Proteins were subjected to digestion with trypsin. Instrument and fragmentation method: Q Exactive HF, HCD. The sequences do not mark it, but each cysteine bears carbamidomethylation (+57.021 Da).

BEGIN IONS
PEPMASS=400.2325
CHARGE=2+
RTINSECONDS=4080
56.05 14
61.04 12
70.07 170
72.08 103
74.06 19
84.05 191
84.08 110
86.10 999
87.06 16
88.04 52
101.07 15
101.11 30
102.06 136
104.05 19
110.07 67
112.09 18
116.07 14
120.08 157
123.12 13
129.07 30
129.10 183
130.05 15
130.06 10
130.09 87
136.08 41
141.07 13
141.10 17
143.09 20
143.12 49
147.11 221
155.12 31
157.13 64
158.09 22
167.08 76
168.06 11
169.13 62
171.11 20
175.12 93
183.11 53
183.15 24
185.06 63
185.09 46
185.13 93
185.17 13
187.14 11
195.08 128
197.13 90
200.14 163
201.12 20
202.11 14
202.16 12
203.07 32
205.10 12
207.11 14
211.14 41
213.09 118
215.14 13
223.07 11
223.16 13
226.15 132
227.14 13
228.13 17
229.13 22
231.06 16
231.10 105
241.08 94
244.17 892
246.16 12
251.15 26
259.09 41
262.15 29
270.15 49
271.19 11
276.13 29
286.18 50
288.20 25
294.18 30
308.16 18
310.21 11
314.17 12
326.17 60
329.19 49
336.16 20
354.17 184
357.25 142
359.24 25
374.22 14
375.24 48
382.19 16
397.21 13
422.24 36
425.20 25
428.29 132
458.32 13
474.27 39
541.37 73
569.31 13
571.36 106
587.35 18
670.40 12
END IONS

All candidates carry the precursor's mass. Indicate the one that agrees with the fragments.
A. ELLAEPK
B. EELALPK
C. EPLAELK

B fits best.

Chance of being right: 98%
Peak assignments: 70.07 Imm-P; 84.05 Imm-E-H2O; 84.08 Imm-K-NH3; 86.10 Imm-L/I; 101.11 Imm-K; 102.06 a1; 129.10 y1-H2O; 130.09 y1-NH3; 147.11 y1; 157.13 int. LA-CO; 183.15 int. LP-CO; 185.13 int. LA; 211.14 int. LP; 226.15 y2-H2O; 227.14 y2-NH3; 231.10 a2; 241.08 b2-H2O; 244.17 y2; 259.09 b2; 271.19 y5²⁺; 314.17 int. ELA; 354.17 b3-H2O; 357.25 y3; 425.20 b4-H2O; 428.29 y4; 541.37 y5